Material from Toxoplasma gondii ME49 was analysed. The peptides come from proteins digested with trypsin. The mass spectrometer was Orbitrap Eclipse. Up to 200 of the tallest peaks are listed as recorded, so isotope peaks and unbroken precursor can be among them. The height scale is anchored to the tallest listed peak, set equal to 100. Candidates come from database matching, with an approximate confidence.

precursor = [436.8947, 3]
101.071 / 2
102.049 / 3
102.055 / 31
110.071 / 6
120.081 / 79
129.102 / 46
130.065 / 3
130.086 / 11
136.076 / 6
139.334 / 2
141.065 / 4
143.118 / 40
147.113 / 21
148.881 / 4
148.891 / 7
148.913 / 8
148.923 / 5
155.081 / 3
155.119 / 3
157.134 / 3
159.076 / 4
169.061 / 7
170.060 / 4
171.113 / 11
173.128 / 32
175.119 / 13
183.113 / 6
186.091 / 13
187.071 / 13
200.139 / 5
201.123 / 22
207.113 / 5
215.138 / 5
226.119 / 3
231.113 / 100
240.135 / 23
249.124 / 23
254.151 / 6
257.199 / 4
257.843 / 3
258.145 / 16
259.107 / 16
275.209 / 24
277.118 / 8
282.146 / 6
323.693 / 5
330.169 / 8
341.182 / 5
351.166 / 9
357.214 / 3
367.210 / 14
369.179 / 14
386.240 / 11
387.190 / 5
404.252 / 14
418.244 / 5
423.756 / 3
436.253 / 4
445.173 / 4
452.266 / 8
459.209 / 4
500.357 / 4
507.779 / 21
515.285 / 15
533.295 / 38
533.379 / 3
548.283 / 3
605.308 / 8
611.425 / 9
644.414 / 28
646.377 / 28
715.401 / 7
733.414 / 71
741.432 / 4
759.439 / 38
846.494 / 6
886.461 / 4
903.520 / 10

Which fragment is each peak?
{"147.113": "y1 +K", "275.209": "y2 +K", "404.252": "y3 +E", "533.295": "y4 +E", "646.377": "y5 +L", "323.693": "y5²⁺", "733.414": "y6 +S", "367.210": "y6²⁺", "846.494": "y7 +L", "423.756": "y7²⁺", "903.520": "y8 +G", "452.266": "y8²⁺", "277.118": "b2 +EF", "129.102": "y1-H2O", "130.086": "y1-NH3", "257.199": "y2-H2O", "386.240": "y3-H2O", "515.285": "y4-H2O", "258.145": "y4-H2O²⁺", "715.401": "y6-H2O", "507.779": "y9-H2O²⁺", "259.107": "b2-H2O", "445.173": "b4-H2O", "102.055": "a1", "249.124": "a2", "143.118": "internal-GL-CO", "159.076": "internal-EG-CO", "169.061": "internal-EG-H2O", "171.113": "internal-GL", "173.128": "internal-LS-CO", "183.113": "internal-LS-H2O", "187.071": "internal-EG", "201.123": "internal-LS", "330.169": "internal-SLE", "369.179": "internal-EEK-H2O", "387.190": "internal-EEK", "459.209": "internal-SLEE", "120.081": "immonium F"}

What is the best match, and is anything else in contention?
  EFEGLSLEEKK	confident

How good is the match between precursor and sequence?
Expected m/z 436.8942; deviation +1.0 ppm.